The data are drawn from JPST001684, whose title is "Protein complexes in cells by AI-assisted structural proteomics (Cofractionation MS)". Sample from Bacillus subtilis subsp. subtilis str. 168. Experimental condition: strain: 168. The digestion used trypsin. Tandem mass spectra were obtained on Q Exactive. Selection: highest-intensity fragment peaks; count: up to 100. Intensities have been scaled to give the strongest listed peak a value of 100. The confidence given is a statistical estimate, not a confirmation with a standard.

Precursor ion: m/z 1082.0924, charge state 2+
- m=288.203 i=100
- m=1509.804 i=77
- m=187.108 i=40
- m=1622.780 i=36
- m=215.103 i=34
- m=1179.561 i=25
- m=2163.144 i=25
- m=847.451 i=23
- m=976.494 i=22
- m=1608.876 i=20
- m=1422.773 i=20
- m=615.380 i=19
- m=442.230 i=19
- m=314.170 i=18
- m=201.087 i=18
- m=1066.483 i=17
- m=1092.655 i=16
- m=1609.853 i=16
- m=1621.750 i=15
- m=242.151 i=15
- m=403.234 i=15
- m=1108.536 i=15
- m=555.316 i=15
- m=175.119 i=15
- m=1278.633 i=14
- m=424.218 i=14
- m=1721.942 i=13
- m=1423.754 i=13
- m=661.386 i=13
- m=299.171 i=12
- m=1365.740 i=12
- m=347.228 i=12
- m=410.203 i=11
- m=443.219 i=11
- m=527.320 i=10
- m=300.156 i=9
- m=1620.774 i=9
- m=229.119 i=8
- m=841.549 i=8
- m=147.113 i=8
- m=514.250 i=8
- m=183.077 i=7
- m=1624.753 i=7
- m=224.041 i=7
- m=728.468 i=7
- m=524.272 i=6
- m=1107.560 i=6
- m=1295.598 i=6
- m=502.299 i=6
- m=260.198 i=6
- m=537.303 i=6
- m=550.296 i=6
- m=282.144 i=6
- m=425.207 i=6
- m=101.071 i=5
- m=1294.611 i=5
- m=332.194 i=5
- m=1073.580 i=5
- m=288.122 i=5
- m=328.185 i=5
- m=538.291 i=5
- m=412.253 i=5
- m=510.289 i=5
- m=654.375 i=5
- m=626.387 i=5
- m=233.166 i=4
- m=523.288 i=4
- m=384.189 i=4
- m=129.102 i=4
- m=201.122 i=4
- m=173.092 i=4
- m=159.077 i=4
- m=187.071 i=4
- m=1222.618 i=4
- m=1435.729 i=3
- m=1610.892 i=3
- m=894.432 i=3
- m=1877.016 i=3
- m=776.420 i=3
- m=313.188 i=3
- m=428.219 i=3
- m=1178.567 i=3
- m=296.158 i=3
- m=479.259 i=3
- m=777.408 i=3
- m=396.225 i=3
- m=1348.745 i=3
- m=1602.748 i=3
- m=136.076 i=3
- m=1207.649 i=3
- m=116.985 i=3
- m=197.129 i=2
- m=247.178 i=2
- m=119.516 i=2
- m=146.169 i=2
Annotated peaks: 175.12 (y1), 288.20 (y2), 403.23 (y3), 502.30 (y4), 615.38 (y5), 728.47 (y6), 841.55 (y7), 1092.66 (y9), 1365.74 (y12), 1422.77 (y13), 1509.80 (y14), 1608.88 (y15), 1721.94 (y16), 201.09 (b2), 314.17 (b3), 442.23 (b4), 555.32 (b5), 654.38 (b6), 1435.73 (b14), 183.08 (b2-18), 296.16 (b3-18), 424.22 (b4-18), 425.21 (b4-17), 537.30 (b5-18), 538.29 (b5-17), 173.09 (a2), 527.32 (a5), 626.39 (a6), 1073.58 (parent-17^2+), 159.08 (GT internal), 187.11 (VS internal), 201.12 (DL-28 internal), 215.10 (VD internal), 229.12 (DL internal), 242.15 (IQ internal), 299.17 (GIQ internal), 328.19 (LVD internal), 412.25 (GIQL internal), 101.07 (immonium Q)
Sequence: E(me)GIQLVSGGTDNHLILVDLR, 0.85 / other, 0.15
Molecular formula: C94H159N27O31
Mass error: +0.3 ppm
Neutral mass: 2162.170 Da
Stretches of unproven order: E1-G2, G9-D11, N12-H13